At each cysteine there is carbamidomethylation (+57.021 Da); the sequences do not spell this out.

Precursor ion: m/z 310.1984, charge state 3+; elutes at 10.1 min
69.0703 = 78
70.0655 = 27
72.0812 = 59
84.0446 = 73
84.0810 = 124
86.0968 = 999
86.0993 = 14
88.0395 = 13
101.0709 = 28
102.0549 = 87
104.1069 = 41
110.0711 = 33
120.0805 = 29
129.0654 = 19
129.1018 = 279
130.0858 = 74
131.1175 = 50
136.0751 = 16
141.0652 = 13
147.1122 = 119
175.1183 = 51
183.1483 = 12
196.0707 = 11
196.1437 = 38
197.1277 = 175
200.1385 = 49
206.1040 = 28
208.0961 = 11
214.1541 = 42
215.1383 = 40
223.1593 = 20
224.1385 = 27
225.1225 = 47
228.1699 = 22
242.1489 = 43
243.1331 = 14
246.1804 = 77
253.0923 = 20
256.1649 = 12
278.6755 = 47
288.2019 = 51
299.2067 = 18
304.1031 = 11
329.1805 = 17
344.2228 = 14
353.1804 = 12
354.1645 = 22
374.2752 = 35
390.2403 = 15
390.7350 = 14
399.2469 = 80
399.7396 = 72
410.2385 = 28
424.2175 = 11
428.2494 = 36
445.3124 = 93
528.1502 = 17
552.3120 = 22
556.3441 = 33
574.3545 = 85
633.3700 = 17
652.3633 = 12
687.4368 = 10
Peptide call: IQLEAKVK
Chance of being right: 0.99
PTMs: none; Molecular formula: C42H77N11O12; Mass error: -2.1 ppm; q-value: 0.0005; Residues the ladder does not order: I1-Q2
Fragment matches: 86.10 imm(L/I), 129.10 y1-H2O, 84.08 imm(K-NH3), 147.11 y1, 445.31 y4, 102.05 imm(E), 574.35 y5, 399.25 y7-H2O^2+, 246.18 y2, 130.09 y1-NH3, 84.04 imm(E-H2O), 399.74 y7-NH3^2+, 72.08 imm(V), 200.14 int. AK, 225.12 b2-NH3, 278.68 y5-H2O^2+, 242.15 b2, 214.15 a2, 215.14 int. LE-CO, 428.25 int. EAKV, 374.28 y3, 556.34 y5-H2O, 101.07 imm(Q), 224.14 b2-H2O, 228.17 y2-H2O, 223.16 y4^2+, 299.21 int. AKV, 329.18 int. EAK, 344.22 y6^2+, 243.13 int. LE, 687.44 y6

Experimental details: Material from Mus musculus was analysed. Heart lysates in RIPA buffer immunoprecipitated with anti-DBT, anti-MCCA or IgG on protein G beads; tryptic peptides analysed label-free by nanoLC C18 on Q Exactive HF, positive ESI, data-dependent acquisition. Experimental condition: genotype: wild type; treatment: anti-MCCA antibody pull-down. For digestion, trypsin was used. Fragmentation used: HCD.